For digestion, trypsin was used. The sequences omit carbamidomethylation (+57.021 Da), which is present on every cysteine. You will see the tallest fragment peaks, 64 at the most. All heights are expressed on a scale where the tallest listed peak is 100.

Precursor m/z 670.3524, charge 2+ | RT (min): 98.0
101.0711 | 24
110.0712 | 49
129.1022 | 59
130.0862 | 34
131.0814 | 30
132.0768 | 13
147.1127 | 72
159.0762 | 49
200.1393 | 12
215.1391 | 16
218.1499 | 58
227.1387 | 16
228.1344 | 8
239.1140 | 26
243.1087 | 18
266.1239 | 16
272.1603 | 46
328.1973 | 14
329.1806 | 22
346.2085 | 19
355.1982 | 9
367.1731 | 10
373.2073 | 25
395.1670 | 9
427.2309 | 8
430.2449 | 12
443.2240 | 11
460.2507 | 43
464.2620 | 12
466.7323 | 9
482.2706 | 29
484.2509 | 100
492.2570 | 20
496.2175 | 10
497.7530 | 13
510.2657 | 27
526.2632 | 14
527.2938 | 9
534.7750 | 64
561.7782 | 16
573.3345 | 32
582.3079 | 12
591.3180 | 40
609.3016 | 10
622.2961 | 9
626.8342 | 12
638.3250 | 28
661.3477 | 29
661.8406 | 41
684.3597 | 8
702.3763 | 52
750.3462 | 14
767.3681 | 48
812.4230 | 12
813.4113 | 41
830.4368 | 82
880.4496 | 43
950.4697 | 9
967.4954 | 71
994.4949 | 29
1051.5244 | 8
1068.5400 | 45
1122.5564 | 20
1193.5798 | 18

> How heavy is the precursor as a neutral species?
Mass (neutral) 1338.690 Da, computed as (m/z − 1.00728) × 2.

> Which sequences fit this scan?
{"SALTHQEINQAK": "99%"}

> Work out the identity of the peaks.
immonium Q at 101.0711, immonium H at 110.0712, y(1)-H2O at 129.1022, y(1)-NH3 at 130.0862, a(2) at 131.0814, y(1) at 147.1127, b(2) at 159.0762, y(2)-H2O at 200.1393, internal LT at 215.1391, y(2) at 218.1499, internal IN at 228.1344, internal TH at 239.1140, internal NQ at 243.1087, internal HQ at 266.1239, b(3) at 272.1603, y(3)-H2O at 328.1973, y(3)-NH3 at 329.1806, y(3) at 346.2085, b(4)-H2O at 355.1982, internal THQ at 367.1731, b(4) at 373.2073, internal HQE at 395.1670, internal INQA at 427.2309, y(4)-NH3 at 443.2240, y(4) at 460.2507, a(5) at 482.2706, y(8)++ at 484.2509, b(5)-H2O at 492.2570, internal THQE at 496.2175, b(9)++ at 497.7530, b(5) at 510.2657, y(9)-NH3++ at 526.2632, y(9)++ at 534.7750, b(10)++ at 561.7782, y(5) at 573.3345, y(10)-H2O++ at 582.3079, y(10)++ at 591.3180, y(11)++ at 626.8342, b(6) at 638.3250, precursor-H2O++ at 661.3477, precursor-NH3++ at 661.8406, y(6) at 702.3763, b(7)-NH3 at 750.3462, b(7) at 767.3681, y(7)-H2O at 812.4230, y(7)-NH3 at 813.4113, y(7) at 830.4368, b(8) at 880.4496, y(8)-NH3 at 950.4697, y(8) at 967.4954, b(9) at 994.4949, y(9)-NH3 at 1051.5244, y(9) at 1068.5400, b(10) at 1122.5564, b(11) at 1193.5798